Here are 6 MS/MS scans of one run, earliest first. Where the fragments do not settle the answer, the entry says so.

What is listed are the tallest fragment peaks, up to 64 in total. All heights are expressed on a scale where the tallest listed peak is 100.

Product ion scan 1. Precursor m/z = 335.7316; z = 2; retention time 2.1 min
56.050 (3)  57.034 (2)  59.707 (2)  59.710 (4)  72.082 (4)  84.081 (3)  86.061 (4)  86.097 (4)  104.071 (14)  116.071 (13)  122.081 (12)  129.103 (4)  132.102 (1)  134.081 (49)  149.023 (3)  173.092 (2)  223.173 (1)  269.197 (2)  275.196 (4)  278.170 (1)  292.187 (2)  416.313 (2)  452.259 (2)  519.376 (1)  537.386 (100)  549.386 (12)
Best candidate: no confident match

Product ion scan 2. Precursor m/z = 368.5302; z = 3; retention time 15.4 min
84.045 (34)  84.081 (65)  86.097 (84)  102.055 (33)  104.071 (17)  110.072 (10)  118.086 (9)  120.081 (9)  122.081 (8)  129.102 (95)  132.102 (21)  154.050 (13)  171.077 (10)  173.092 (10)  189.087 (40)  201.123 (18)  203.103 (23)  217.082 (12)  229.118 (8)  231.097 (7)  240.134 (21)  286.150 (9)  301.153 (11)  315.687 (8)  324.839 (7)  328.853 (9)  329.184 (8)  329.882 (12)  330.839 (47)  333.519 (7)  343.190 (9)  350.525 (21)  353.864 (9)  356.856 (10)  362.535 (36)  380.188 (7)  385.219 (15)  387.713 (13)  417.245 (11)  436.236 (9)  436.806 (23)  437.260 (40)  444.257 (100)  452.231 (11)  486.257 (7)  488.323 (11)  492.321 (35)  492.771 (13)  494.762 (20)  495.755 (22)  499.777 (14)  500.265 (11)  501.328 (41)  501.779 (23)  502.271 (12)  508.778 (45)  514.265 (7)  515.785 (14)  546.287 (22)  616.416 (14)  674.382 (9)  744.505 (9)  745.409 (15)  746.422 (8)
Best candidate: no confident match

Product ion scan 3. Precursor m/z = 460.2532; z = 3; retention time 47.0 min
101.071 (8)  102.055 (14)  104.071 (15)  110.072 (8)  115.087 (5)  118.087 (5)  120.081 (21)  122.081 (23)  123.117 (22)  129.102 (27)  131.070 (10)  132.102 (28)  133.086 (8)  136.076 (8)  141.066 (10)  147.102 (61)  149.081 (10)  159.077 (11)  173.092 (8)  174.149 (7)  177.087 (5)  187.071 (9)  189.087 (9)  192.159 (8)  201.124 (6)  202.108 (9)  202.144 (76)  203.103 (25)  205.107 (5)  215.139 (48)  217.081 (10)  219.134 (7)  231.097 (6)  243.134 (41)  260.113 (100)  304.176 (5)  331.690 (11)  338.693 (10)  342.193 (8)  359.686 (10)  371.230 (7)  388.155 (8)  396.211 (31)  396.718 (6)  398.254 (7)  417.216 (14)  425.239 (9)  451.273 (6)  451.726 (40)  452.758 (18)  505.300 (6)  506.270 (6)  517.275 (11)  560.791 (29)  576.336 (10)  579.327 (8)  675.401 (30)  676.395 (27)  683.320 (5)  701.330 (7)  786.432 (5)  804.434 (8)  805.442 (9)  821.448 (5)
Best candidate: unidentified

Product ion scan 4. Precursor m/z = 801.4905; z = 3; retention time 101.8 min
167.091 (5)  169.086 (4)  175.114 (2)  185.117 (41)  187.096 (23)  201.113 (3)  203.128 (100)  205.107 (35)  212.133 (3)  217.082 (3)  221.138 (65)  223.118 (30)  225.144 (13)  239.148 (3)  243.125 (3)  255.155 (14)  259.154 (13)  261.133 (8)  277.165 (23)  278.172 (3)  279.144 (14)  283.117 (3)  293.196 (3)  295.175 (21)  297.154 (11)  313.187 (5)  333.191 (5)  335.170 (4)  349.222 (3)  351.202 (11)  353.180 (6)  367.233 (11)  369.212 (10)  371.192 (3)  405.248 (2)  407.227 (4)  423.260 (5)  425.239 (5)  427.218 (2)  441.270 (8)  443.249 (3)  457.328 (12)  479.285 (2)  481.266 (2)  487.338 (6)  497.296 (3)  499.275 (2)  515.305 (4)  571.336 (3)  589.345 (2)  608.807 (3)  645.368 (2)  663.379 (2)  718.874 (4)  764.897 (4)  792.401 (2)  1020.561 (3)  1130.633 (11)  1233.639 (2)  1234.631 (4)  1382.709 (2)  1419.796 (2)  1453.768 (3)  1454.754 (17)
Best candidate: unassigned

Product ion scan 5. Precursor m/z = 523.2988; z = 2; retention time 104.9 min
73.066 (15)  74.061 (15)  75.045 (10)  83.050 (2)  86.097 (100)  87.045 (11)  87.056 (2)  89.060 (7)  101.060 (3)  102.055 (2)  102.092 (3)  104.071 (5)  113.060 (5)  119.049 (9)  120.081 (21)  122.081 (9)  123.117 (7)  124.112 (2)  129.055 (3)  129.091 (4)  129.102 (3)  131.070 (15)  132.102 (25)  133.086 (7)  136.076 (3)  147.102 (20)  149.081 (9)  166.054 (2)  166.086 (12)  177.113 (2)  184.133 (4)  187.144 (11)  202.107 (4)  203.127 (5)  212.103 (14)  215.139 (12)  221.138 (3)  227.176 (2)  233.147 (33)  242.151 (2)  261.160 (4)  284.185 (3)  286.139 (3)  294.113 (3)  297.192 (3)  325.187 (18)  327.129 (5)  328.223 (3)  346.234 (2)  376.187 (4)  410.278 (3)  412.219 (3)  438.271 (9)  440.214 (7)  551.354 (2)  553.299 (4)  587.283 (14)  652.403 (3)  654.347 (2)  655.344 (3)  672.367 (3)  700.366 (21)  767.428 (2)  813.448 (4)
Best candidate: unassigned

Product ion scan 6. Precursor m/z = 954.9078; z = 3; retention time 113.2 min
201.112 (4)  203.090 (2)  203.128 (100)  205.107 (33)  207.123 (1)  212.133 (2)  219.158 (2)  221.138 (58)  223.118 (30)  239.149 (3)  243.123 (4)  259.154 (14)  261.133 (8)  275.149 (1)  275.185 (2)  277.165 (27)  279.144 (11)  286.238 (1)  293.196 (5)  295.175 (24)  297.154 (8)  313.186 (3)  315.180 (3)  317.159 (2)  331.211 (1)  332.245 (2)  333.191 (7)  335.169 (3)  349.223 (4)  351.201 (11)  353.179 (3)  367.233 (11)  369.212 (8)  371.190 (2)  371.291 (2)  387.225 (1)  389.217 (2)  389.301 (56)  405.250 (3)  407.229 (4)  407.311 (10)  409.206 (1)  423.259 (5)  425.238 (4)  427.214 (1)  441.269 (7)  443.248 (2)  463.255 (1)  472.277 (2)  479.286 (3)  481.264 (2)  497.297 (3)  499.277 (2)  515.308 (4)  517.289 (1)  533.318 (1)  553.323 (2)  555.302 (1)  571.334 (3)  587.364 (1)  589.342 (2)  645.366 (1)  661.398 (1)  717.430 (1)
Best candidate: unidentified

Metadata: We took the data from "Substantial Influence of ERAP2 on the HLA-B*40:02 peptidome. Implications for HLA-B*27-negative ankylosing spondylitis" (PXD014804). Sample organism: Homo sapiens. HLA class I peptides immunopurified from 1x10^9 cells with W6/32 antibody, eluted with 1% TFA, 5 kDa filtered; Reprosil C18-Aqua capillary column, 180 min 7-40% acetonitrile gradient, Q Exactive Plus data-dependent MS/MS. Recorded for this sample: strain: HMy2.C1R transfected with HLA-B*40:02; material: B lymphoblastoid cells; extract: HLA class I-bound peptides (W6/32 immunoaffinity, acid elution). These are peptides measured without any protease digest. Fragmentation: HCD.